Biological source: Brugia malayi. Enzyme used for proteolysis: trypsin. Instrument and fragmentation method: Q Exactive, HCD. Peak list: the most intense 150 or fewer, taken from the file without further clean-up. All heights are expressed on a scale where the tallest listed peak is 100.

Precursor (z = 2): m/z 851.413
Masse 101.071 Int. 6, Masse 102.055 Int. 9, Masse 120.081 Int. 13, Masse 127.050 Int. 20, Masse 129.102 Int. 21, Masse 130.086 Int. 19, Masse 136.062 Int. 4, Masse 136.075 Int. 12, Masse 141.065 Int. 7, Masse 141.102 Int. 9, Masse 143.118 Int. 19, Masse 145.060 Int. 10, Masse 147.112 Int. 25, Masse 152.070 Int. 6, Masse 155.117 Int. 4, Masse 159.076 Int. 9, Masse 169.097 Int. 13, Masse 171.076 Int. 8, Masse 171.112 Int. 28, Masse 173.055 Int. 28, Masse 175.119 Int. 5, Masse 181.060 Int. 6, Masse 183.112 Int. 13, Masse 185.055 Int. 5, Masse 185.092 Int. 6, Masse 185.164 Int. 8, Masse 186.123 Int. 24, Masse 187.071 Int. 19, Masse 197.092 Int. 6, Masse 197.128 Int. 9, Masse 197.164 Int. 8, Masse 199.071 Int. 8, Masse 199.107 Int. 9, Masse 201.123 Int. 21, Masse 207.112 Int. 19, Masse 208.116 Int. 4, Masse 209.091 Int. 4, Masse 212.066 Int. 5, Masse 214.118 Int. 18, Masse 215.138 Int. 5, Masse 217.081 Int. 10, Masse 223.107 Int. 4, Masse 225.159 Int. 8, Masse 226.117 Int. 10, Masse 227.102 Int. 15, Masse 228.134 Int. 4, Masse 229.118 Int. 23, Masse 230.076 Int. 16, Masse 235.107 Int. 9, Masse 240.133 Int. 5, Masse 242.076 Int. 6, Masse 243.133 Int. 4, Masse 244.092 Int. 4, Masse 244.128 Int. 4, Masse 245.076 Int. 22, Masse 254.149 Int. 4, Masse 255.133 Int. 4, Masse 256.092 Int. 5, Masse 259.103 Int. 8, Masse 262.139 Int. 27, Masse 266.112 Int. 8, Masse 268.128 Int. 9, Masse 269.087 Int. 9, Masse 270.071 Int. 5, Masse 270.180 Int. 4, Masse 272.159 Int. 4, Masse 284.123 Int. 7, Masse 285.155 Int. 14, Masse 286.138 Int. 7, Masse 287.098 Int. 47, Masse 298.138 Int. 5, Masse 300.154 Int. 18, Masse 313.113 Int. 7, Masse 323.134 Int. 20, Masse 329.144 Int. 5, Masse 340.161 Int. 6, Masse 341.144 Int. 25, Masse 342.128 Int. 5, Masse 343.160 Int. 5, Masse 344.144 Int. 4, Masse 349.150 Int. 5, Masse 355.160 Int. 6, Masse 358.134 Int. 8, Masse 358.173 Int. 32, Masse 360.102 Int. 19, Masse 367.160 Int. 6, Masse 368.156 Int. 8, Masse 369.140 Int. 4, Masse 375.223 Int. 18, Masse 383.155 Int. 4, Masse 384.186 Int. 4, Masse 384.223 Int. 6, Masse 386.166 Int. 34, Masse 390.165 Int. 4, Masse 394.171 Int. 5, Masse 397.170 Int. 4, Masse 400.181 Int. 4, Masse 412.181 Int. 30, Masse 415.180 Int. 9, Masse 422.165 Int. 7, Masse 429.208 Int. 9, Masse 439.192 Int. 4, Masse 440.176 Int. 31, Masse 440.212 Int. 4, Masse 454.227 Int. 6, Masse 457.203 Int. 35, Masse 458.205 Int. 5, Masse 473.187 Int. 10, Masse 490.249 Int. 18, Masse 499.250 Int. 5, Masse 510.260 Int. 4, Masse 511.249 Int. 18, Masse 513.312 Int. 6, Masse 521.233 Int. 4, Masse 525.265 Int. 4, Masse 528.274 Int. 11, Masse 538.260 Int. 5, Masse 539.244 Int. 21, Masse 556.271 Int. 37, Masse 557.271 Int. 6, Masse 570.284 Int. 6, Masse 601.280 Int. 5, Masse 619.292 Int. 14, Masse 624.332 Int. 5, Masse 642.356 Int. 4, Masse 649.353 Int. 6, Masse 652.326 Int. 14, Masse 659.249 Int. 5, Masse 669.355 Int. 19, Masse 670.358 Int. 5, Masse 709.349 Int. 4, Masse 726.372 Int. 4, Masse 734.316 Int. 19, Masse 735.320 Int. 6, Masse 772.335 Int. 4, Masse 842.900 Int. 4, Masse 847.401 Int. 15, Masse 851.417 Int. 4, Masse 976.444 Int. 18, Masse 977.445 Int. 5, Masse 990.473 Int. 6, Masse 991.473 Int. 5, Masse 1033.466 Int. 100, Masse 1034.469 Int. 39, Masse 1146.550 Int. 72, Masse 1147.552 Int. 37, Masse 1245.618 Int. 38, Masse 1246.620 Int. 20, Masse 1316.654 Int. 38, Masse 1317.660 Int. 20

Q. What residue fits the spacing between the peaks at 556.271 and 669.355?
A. The two peaks differ by 113.084; this matches leucine or isoleucine (L/I), residue mass 113.084.

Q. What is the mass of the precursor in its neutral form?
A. Applying (m/z − 1.00728) × 2 yields 1700.811 Da.

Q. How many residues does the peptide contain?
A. A total of 16 residues.

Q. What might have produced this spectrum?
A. GDNVAVIGELDEDLDK
Estimated probability: 99%
Not ruled out: -

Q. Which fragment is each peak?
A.
102.055	Imm-E
129.102	y1-18
130.086	y1-17
143.118	int. VA-28
145.060	a2
147.112	y1
159.076	int. GE-28
171.112	int. VA
173.055	b2
186.123	int. NV-28
187.071	int. GE
201.123	int. LD-28
214.118	int. NV
215.138	int. EL-28
217.081	int. DE-28
229.118	int. LD
230.076	int. DN
243.133	int. EL
244.128	y2-18
245.076	int. DE
259.103	a3
262.139	y2
269.087	b3-18
270.071	b3-17
270.180	int. VAV
285.155	int. NVA
287.098	b3
300.154	int. IGE
329.144	int. DNV
344.144	int. DLD
358.173	a4
360.102	int. DED
368.156	b4-18
369.140	b4-17
375.223	y3
384.223	int. NVAV
386.166	b4
400.181	int. DNVA
415.180	int. GELD
429.208	a5
439.192	b5-18
440.176	b5-17
457.203	b5
458.205	b5 iso1
473.187	int. LDED
490.249	y4
528.274	a6
538.260	b6-18
539.244	b6-17
556.271	b6
557.271	b6 iso1
601.280	y5-18
619.292	y5
652.326	b7-17
669.355	b7
670.358	b7 iso1
709.349	b8-17
726.372	b8
734.316	y6
735.320	y6 iso1
842.900	precursor-17^2
847.401	y7
976.444	y8
977.445	y8 iso1
1033.466	y9
1034.469	y9 iso1
1146.550	y10
1147.552	y10 iso1
1245.618	y11
1246.620	y11 iso1
1316.654	y12
1317.660	y12 iso1

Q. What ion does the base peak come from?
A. m/z 1033.466 is labelled y9, which refers to the last 9 residues (GELDEDLDK), charge 1+.